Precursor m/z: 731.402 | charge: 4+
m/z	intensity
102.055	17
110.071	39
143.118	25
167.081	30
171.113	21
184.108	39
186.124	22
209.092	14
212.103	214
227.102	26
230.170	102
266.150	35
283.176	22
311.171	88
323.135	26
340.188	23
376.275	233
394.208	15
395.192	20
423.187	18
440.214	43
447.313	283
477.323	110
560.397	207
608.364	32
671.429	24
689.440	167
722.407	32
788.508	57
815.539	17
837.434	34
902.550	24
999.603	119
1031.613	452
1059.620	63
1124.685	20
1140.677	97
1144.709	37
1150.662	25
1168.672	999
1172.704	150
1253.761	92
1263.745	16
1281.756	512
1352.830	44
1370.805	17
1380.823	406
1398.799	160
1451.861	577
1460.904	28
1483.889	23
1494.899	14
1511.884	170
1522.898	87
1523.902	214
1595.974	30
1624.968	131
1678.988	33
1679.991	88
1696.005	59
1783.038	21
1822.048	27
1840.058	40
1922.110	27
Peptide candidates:
* [TMT6plex]-GQTEGK[TMT6plex]IPELLASGM[Oxidation]VDNMTK[TMT6plex] | 0.99
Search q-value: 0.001
Assigned peaks: y1 at 376.275 | b10 at 1511.884 | b9 at 1398.799 | b7 at 1172.704 | b11 at 1624.968 | y2 at 477.323 | whole tag at 230.170 | b6 at 1059.620 | b12 at 1696.005 | b14 at 1840.058 | a7 at 1144.709 | y5 at 837.434 | b12-NH3 at 1678.988 | y3 at 608.364 | y4 at 722.407 | b14-H2O at 1822.048 | a10 at 1483.889 | b13 at 1783.038 | imm(E) at 102.055 | a9 at 1370.805

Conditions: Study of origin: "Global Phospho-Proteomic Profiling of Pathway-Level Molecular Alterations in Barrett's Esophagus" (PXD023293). Organism of origin: Homo sapiens. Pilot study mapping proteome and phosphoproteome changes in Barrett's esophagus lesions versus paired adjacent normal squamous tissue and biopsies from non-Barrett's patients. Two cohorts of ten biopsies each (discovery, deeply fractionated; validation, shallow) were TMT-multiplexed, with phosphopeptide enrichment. Sample conditions: material: esophageal biopsy; multiplexed: Barrett's esophagus, paired adjacent normal and non-Barrett's control biopsies. Protease used: trypsin. Instrument used: Q Exactive HF-X. Fragment peaks have been charge-reduced to 1+ wherever their charge could be determined.